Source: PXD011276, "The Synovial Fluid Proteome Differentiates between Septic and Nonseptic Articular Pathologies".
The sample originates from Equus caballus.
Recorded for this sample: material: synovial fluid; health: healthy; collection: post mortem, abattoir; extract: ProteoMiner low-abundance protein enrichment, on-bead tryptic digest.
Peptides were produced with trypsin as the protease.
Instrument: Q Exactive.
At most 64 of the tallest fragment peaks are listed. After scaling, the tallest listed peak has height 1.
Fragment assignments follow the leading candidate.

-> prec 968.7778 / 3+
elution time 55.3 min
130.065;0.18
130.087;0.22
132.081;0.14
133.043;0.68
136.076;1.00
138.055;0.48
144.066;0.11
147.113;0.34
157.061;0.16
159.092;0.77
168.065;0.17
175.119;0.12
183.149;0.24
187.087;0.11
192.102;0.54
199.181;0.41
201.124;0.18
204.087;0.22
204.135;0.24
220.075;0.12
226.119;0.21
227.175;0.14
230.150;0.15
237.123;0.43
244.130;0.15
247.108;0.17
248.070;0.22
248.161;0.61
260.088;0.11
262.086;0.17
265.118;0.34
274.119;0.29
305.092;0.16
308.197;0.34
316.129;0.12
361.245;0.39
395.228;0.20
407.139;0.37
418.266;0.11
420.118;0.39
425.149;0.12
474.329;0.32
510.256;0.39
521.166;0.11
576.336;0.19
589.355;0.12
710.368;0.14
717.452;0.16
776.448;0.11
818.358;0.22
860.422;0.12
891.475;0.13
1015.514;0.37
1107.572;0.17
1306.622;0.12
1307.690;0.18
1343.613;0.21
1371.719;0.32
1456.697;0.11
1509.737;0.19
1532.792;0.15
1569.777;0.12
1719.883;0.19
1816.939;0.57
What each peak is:
m/z 147.113: y1
m/z 248.161: y2
m/z 361.245: y3
m/z 474.329: y4
m/z 589.355: y5
m/z 717.452: y6
m/z 1107.572: y9
m/z 1307.690: y11
m/z 1509.737: y13
m/z 1719.883: y15
m/z 1816.939: y16
m/z 265.118: b2
m/z 425.149: b3
m/z 130.087: y1-NH3
m/z 230.150: y2-H2O
m/z 247.108: b2-H2O
m/z 407.139: b3-H2O
m/z 237.123: a2
m/z 199.181: int(IL-CO)
m/z 201.124: int(IS)
m/z 220.075: int(C[Carbamidomethyl]S-CO)
m/z 227.175: int(IL)
m/z 244.130: int(KD)
m/z 248.070: int(C[Carbamidomethyl]S)
m/z 260.088: int(SGD)
m/z 262.086: int(TC[Carbamidomethyl])
m/z 274.119: int(SW)
m/z 305.092: int(C[Carbamidomethyl]SG)
m/z 308.197: int(PPI)
m/z 395.228: int(PPIS)
m/z 420.118: int(C[Carbamidomethyl]SGD)
m/z 510.256: int(PPISD)
m/z 133.043: imm C(cam)
m/z 136.076: imm Y
m/z 159.092: imm W
Candidate: YTC[Carbamidomethyl]SGDSWMPPISDSLTC[Carbamidomethyl]EKDILTK 99%
PTMs: carbamidomethylation on C3 and carbamidomethylation on C18 | Monoisotopic mass: 2903.3027 Da | Error: +3.0 ppm | Matched intensity: 66% | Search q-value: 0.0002 | Source protein: Complement component C6 (C6, A0A5F5PZ48) | Taxon: Equus caballus | Neutral mass: 2903.312 Da | Order not shown by the fragments: Y1-T2, S4-M9, P11-I12, S13-D14, S15-L16, T17-E19